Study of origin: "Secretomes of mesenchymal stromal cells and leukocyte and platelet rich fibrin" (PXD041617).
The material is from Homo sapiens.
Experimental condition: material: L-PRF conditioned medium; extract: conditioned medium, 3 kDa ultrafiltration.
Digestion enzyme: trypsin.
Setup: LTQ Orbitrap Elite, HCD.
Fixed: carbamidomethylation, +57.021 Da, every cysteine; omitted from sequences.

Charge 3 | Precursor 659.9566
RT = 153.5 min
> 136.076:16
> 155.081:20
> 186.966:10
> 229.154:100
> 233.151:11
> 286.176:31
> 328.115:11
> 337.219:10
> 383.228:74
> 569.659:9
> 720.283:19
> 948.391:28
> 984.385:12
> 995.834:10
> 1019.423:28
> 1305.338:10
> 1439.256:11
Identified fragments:
- y_2, 229.154
- y_4, 383.228
- y_3, 286.176
- b_9, 1019.423
- b_8, 948.391
- internal PG, 155.081
- b_6, 720.283
- immonium Y, 136.076
First choice: NPTDEYLDAMMNEAPGPI (probable, 90%)
PTMs: none
Chemical formula: C84H128N20O31S2
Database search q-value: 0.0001
Organism: Homo sapiens
Measured neutral mass: 1976.848 Da
Termini: one end was not made by the enzyme
Residues whose order the peaks leave open: N1-Y6, L7-D8, M10-A14, P17-I18